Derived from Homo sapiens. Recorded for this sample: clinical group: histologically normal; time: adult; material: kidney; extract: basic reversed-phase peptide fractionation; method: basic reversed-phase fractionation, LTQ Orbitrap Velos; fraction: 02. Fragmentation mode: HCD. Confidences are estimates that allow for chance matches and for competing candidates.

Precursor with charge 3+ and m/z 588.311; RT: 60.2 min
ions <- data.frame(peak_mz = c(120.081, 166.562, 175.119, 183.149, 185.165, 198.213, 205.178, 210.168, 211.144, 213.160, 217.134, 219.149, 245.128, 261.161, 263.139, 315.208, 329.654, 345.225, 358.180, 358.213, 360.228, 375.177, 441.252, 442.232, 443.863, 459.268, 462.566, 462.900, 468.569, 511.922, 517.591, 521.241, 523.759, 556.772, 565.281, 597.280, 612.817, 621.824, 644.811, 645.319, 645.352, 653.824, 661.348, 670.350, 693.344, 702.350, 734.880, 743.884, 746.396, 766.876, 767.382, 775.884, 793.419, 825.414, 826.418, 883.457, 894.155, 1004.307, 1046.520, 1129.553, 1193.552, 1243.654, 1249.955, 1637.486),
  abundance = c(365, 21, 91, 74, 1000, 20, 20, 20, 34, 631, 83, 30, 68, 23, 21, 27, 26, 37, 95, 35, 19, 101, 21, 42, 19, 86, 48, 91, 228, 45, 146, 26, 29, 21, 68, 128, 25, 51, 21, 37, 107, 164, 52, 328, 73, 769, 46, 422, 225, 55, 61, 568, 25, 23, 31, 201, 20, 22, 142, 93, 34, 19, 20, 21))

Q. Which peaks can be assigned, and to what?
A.
Imm-F 120.081
y1 175.119
internal PL-CO 183.149
a2 185.165
internal PL 211.144
b2 213.160
internal FP-CO 217.134
internal FP 245.128
y3 345.225
internal PLM[Oxidation] 358.180
internal FPL 358.213
b3 360.228
y7^2+ 442.232
y4 459.268
y11^3+ 468.569
y12^3+ 517.591
internal PLM[Oxidation]Y 521.241
y8^2+ 523.759
y9-CH4SO^2+ 565.281
y9^2+ 597.280
y10-CH4SO^2+ 621.824
y10-H2O^2+ 644.811
y5 645.352
y10^2+ 653.824
y11-CH4SO^2+ 670.350
y11-H2O^2+ 693.344
y11^2+ 702.350
y12-CH4SO^2+ 743.884
y6 746.396
y12-H2O^2+ 766.876
y12-H2O^2+ 13C 767.382
y12^2+ 775.884
y13-CH4SO^2+ 793.419
y13^2+ 825.414
y7 883.457
y8 1046.520
y9-CH4SO 1129.553
y9 1193.552

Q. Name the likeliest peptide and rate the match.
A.
  LVFPLM[Oxidation]YHTWNGIR [almost certain, 99%]